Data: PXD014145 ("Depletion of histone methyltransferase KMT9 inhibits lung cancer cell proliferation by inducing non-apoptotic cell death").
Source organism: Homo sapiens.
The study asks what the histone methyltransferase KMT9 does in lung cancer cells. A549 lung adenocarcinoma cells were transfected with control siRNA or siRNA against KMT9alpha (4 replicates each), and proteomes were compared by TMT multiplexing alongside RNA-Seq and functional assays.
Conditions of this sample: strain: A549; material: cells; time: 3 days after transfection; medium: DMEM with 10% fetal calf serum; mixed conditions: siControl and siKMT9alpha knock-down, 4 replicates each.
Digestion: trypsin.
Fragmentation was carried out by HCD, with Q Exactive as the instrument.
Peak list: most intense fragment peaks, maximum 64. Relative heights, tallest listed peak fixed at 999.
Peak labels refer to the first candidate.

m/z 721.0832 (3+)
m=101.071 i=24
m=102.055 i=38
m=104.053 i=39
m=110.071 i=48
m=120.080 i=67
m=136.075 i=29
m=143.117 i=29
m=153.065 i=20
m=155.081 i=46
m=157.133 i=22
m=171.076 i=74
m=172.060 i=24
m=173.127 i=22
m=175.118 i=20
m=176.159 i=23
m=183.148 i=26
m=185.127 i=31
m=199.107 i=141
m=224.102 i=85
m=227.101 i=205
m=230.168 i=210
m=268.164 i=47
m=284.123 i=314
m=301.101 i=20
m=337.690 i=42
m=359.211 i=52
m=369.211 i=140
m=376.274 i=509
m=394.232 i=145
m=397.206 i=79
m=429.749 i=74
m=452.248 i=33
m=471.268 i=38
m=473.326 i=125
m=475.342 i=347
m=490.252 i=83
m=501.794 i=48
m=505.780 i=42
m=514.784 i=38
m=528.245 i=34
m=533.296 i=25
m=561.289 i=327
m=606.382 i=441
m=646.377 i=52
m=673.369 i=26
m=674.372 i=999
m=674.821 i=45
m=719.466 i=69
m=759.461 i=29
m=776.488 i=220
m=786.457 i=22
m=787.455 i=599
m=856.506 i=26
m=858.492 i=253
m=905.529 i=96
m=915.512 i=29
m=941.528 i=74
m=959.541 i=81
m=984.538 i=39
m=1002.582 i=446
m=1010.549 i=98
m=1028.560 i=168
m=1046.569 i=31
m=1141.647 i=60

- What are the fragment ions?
  Imm-E = 102.055; Imm-M = 104.053; int. AL-CO = 157.133; int. AL = 185.127; int. PE-CO = 199.107; int. PE = 227.101; tag ion = 230.168; int. PEG = 284.123; b1 = 359.211; y1 = 376.274; int. LPEG = 397.206; y2 = 475.342; b2 = 490.252; y7++ = 501.794; int. PEGIM = 528.245; a3 = 533.296; b3 = 561.289; y3 = 606.382; a4 = 646.377; b4 = 674.372; y4 = 719.466; y5-NH3 = 759.461; y5 = 776.488; b5 = 787.455; b6 = 858.492; y6 = 905.529; b7-H2O = 941.528; b7 = 959.541; y7 = 1002.582; b8-H2O = 1028.560; b8 = 1046.569; b9-H2O = 1141.647

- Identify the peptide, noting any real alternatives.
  {"[TMT6plex]-EMALLATSLPEGIMVK[TMT6plex]": "99%"}

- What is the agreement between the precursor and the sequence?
  The computed m/z is 721.0841; the error is therefore -1.2 ppm.

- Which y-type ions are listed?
  y1, y2, y3, y4, y5, y6 and y7.

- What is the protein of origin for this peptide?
  (E3-independent) E2 ubiquitin-conjugating enzyme (UBE2O, Q9C0C9), residues 961 to 976.